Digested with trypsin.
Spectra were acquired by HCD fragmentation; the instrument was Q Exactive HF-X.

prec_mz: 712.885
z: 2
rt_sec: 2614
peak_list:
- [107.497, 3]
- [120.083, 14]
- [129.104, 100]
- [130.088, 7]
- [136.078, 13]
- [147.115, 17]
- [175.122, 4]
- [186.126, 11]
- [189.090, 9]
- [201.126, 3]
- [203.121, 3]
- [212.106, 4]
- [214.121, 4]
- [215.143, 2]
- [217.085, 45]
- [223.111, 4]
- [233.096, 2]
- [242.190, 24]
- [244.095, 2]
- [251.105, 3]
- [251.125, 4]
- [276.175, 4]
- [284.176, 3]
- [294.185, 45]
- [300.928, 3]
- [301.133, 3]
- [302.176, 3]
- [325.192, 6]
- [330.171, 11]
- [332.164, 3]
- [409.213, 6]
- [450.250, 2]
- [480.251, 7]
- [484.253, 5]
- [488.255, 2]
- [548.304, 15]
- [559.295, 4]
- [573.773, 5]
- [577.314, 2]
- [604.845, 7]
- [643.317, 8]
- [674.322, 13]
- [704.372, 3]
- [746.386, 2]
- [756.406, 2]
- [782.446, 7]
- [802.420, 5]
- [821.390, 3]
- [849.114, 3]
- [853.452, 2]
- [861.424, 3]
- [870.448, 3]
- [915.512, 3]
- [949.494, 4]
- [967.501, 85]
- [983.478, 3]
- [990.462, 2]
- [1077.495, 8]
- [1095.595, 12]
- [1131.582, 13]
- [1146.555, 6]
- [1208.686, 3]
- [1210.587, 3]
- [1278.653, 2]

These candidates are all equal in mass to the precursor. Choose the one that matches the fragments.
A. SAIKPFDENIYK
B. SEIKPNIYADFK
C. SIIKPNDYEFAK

Option B, SEIKPNIYADFK.

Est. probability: 99%
Peak assignments:
| m/z | ion |
|---|---|
| 147.115 | y1 |
| 294.185 | y2 |
| 409.213 | y3 |
| 480.251 | y4 |
| 643.317 | y5 |
| 756.406 | y6 |
| 870.448 | y7 |
| 967.501 | y8 |
| 484.253 | y8^2 |
| 1095.595 | y9 |
| 548.304 | y9^2 |
| 1208.686 | y10 |
| 604.845 | y10^2 |
| 217.085 | b2 |
| 330.171 | b3 |
| 782.446 | b7 |
| 1131.582 | b10 |
| 1278.653 | b11 |
| 129.104 | y1-H2O |
| 130.088 | y1-NH3 |
| 276.175 | y2-H2O |
| 949.494 | y8-H2O |
| 189.090 | a2 |
| 302.176 | a3 |
| 704.372 | parent-NH3^2 |
| 212.106 | int(PN) |
| 242.190 | int(IK) |
| 325.192 | int(PNI) |
| 488.255 | int(PNIY) |
| 559.295 | int(PNIYA) |
| 674.322 | int(PNIYAD) |
| 120.083 | imm F |
| 136.078 | imm Y |